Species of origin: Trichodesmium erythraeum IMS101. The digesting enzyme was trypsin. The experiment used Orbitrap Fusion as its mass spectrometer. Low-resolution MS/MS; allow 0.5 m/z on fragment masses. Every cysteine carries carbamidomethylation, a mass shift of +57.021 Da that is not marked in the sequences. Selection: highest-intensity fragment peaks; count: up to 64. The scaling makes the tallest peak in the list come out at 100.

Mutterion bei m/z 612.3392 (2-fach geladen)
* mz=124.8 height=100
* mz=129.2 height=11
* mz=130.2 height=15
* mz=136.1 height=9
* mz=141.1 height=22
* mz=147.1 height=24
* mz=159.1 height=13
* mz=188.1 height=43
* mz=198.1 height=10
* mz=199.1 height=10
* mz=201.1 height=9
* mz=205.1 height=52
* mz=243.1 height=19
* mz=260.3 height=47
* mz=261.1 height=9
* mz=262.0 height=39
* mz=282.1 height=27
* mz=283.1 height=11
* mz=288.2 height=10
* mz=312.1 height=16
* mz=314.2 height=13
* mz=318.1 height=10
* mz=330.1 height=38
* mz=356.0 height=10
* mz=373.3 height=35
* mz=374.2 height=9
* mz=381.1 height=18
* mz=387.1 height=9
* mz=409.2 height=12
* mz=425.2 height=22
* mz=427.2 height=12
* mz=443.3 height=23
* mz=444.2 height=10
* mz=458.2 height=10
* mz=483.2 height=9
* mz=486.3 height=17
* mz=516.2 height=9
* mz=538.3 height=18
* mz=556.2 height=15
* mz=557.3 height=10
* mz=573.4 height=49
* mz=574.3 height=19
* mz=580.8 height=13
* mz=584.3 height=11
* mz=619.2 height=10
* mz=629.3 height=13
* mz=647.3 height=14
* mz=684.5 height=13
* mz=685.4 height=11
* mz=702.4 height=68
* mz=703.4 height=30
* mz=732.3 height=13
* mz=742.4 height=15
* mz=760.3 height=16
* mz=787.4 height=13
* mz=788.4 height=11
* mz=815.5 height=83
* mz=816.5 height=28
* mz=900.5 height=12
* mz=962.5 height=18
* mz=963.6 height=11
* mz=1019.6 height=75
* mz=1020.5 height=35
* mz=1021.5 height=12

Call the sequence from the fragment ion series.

At charge 2+, a precursor m/z of 612.3392 gives a neutral mass of 1222.664 Da.

Reading the y ions from the C-terminus, with water plus a proton (19.018) as the start:
y1 147.1: +128.1 = K/Q
y2 260.3: +113.2 = L/I
y3 373.3: +113.0 = L/I
y4 486.3: +113.0 = L/I
y5 573.4: +87.1 = S
y6 702.4: +129.0 = E
y7 815.5: +113.1 = L/I
y8 962.5: +147.0 = F
y9 1019.6: +57.1 = G
Delta mass, final y ion to intact peptide (MH+): 204.1 = a gap, perhaps F + G, or G + M(+15.99)

The b ions, taken from the N-terminus, build up from a proton (1.007):
b2 205.1: +204.1 = a gap, perhaps F + G, or G + M(+15.99)
b3 262.0: +56.9 = G
b4 409.2: +147.2 = F

Sequence with mass gaps: <gap 204.1>GFLESLLL(K/Q). Read L as L or I.

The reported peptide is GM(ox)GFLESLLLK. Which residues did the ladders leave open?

Gap 204.1 -> GM(ox) (204.057)
Its calculated mass is 1222.663 Da, and the precursor gives 1222.664.

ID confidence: high
Peak identities: 147.1 is y1; 205.1 is b2; 243.1 is y2-NH3; 260.3 is y2; 262.0 is b3; 373.3 is y3; 374.2 is y3+i; 381.1 is a4; 409.2 is b4; 486.3 is y4; 573.4 is y5; 574.3 is y5+i; 702.4 is y6; 703.4 is y6+i; 815.5 is y7; 816.5 is y7+i; 962.5 is y8; 963.6 is y8+i; 1019.6 is y9; 1020.5 is y9+i